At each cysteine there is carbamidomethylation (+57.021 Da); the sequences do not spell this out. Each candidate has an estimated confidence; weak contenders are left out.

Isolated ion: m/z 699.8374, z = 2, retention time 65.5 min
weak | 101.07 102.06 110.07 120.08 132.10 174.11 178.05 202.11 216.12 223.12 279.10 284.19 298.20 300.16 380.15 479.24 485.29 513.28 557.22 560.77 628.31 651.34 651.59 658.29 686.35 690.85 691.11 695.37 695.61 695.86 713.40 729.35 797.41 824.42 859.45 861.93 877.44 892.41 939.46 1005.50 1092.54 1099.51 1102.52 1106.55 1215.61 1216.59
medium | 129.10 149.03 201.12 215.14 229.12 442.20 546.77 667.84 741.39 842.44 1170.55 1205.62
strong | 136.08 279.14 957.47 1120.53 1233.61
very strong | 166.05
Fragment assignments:
y1 166.05
y2 279.14
y3 442.20
y4 557.22
y9 1099.51
y10 1170.55
b2 229.12
b3 300.16
b5 513.28
b6 628.31
b7 741.39
b8 842.44
b9 957.47
b9++ 479.24
b10 1120.53
b10++ 560.77
b11 1233.61
y1-CH4SO 102.06
y2-CH4SO 215.14
y10-CH4SO 1106.55
b9-H2O 939.46
b10-H2O 1102.52
b11-H2O 1215.61
b11-NH3 1216.59
a2 201.12
a5 485.29
a10 1092.54
a11 1205.62
parent-CH4SO++ 667.84
DY internal 279.10
TDY internal 380.15
imm Y 136.08
First choice: DLAGRDLTDYLM(ox) (high)
Mods: oxidation on M12
Formula: C59H95N15O22S
Precursor mass error: +7.5 ppm
Matched intensity: 83%
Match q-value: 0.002
Neutral mass: 1397.660 Da

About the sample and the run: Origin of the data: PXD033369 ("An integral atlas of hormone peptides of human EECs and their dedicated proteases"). The sample was obtained from Homo sapiens. Human ileum-derived organoids with doxycycline-inducible NEUROG3 were differentiated into enteroendocrine cells to study prohormone processing. CRISPR-Cas9 knockouts of hormone-processing proteases (PCSK1, PCSK2, PCSK1/PCSK2, CPE, CPB1 and others) were compared with parental and wild-type sibling clones by peptidomics of intracellular lysates and stimulated secretomes, in technical triplicates. Conditions of this sample: genotype: wild type. No protease step here; the peptides were measured undigested. The mass spectrometer was Orbitrap Exploris 480.